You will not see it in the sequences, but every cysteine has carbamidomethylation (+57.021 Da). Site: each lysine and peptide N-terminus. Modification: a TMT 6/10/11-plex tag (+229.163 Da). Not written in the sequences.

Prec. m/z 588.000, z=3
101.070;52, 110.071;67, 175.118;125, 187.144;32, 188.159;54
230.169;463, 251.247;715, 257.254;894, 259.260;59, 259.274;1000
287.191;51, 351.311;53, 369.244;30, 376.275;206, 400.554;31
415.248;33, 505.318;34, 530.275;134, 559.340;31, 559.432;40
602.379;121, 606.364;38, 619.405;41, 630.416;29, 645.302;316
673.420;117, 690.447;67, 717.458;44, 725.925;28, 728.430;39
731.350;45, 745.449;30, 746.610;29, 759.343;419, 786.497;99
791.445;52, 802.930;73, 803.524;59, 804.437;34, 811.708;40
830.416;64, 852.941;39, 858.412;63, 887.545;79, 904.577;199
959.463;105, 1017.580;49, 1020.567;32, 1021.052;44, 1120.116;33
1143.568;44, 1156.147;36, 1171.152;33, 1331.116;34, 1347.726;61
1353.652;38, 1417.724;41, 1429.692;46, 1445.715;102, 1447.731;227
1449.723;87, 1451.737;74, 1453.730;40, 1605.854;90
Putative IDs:
1. GQDDNVTLASKR (0.99)
Monoisotopic mass: 1760.9787 Da | Backbone bonds with an ion: 10 of 11 | Species: Mytilus galloprovincialis | Neutral mass: 1760.978 Da | Residues whose order the peaks leave open: S10-K11
Assignments: imm. Q = 101.070, y1 = 175.118, cleaved tag = 230.169, b1 = 287.191, b2 = 415.248, b3 = 530.275, y8++ = 559.340, y3-NH3 = 602.379, y3 = 619.405, b4 = 645.302, y4-NH3 = 673.420, y4 = 690.447, a5 = 731.350, b5 = 759.343, y5-NH3 = 786.497, y5 = 803.524, a6 = 830.416, b6 = 858.412, y6-NH3 = 887.545, y6 = 904.577, b7 = 959.463, b9 = 1143.568, y10 = 1347.726

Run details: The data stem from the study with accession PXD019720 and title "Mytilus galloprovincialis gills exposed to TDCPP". Source species: Mytilus galloprovincialis. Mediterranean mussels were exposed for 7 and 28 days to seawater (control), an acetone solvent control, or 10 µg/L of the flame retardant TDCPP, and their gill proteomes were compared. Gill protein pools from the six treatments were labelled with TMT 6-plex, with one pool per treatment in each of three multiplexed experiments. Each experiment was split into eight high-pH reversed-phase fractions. Sample details: run type: fraction series; material: gills; mixed conditions: control, solvent control (acetone) and TDCPP 10 µg/L at 7 and 28 days; extract: high pH reversed-phase peptide fraction; fraction: fraction 4. Digestion was done with trypsin. The measurements were made on LTQ Orbitrap Elite.